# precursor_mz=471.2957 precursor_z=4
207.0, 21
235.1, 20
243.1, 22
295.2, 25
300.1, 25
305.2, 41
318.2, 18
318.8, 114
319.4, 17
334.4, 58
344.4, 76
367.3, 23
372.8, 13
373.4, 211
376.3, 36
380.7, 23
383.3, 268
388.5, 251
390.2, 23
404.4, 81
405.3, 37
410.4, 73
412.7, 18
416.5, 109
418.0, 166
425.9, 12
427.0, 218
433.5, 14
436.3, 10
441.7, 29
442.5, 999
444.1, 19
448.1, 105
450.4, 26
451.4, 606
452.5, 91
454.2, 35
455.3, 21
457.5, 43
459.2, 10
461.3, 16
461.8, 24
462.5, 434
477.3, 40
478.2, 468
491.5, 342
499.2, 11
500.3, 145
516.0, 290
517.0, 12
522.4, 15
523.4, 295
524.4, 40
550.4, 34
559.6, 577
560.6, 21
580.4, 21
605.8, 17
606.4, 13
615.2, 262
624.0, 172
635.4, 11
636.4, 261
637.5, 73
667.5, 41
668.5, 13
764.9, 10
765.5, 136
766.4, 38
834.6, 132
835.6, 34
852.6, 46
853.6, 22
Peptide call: [+304.2071]-AFLESFK[+304.2071]K[+304.2071]
Assignment confidence: 99%
Alternatives: none in contention
PTMs: a TMTpro tag on the N-terminus, a TMTpro tag on K7 and a TMTpro tag on K8; Monoisotopic mass: 1881.1546 Da; Intensity explained: 65%; Bonds covered: 7 of 7; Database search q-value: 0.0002; Source protein: Peripherin-2 (Prph2, P15499); Observed mass: 1881.154 Da; Residues whose order the peaks leave open: none
Fragment assignments:
y1 451.4
y2^2+ 442.5
y3^2+ 516.0
y4^2+ 559.6
y4^3+ 373.4
y5^2+ 624.0
y5^3+ 416.5
b1 376.3
b2 523.4
b3 636.4
b3^2+ 318.8
b4 765.5
b4^2+ 383.3
b5 852.6
b5^2+ 427.0
b6^2+ 500.3
b5-18^2+ 418.0
b6-18^2+ 491.5
y1 13C 452.5
b2 13C 524.4
b3 13C 637.5
b4 13C 766.4
b5 13C 853.6

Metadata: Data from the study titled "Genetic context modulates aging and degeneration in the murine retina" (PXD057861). Biological source: Mus musculus. Conditions of this sample: material: retina; mixed conditions: nine mouse strains at 4, 12 and 18 months, both sexes, plus pooled carrier channel. The peptides result from digestion with trypsin. Mass spectrometer Orbitrap Eclipse, fragmentation CID. Fragment masses are of low resolution, good to about 0.5 m/z.